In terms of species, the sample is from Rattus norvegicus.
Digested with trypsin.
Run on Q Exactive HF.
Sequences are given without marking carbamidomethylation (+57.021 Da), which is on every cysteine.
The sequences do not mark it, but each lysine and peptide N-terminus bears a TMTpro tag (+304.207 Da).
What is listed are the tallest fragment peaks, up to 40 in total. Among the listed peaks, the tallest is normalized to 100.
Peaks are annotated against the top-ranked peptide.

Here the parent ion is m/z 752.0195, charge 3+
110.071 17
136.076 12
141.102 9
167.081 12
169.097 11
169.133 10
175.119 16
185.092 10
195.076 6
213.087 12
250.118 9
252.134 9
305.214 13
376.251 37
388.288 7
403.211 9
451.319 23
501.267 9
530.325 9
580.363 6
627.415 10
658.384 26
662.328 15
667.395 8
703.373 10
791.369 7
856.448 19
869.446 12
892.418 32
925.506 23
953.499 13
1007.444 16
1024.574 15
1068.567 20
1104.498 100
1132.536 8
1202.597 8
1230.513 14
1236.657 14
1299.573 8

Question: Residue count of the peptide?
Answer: It contains 18 residues.

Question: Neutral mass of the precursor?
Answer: (m/z − 1.00728) × 3 = 2253.037 Da.

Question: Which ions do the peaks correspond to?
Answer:
141.102  internal AP-CO
169.097  internal AP
175.119  y1
185.092  internal PD-CO
213.087  internal PD
305.214  tag ion
376.251  b1
403.211  y3
530.325  b3
658.384  b4
662.328  y6
791.369  y7
856.448  b6-H3PO4
892.418  y8
953.499  b7-H3PO4
1007.444  y9
1104.498  y10
1132.536  b8-H2O

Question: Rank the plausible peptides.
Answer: APGQES(ph)PVPDTESTAPMR
Certainty: 0.99

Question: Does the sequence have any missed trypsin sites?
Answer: Count: 0.

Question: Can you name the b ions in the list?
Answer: b1, b3 and b4.

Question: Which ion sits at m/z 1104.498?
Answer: At m/z 1104.498 the ion is y10, which denotes the last 10 residues (PDTESTAPMR), charge 1+.